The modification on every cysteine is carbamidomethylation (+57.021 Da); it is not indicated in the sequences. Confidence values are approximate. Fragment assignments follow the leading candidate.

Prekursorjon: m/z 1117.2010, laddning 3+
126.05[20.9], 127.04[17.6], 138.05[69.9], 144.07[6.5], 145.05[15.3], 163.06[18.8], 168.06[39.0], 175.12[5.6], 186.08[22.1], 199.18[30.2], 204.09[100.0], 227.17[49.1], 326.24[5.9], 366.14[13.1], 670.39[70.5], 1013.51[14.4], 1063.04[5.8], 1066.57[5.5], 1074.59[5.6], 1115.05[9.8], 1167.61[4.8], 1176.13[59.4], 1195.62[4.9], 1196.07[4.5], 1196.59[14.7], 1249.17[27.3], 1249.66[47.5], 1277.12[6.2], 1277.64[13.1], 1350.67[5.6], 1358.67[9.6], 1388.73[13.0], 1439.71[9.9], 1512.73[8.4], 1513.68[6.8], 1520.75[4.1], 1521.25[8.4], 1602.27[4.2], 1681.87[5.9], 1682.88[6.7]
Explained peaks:
- ox HexNAc, 204.09
- y6, 670.39
- ox HexNAc fragment, 138.05
- Y1++, 1176.13
- b2, 227.17
- Y1+Fuc++ iso1, 1249.66
- ox HexNAc-2H2O, 168.06
- a2, 199.18
- Y1+Fuc++, 1249.17
- ox HexNAc-H2O, 186.08
- ox HexHexNAc, 366.14
- Y4++, 1439.71
- Y5++ iso1, 1521.25
- ox HexNAc fragment, 144.07
- b3, 326.24
- Y0++, 1074.59
- y1, 175.12
- Y5++, 1520.75
Best candidate: IIVPLNNREN(+1200.43)ISDPTSPLR isolated at M+1 (confidence 90%)
PTMs: an N-glycan of composition HexNAc2Hex4Fuc1 on N10
Cleavages seen: 4 of 18
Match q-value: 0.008
Organism: Homo sapiens
Measured neutral mass: 3348.581 Da (M+1 peak)
Order not fixed by the main ion series: P4-D13, P14-L18

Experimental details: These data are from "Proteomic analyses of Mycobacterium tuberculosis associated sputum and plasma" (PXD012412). The study's record names Mycobacterium tuberculosis and Homo sapiens. Protease: trypsin. Precursors were fragmented using HCD; instrument: Q Exactive.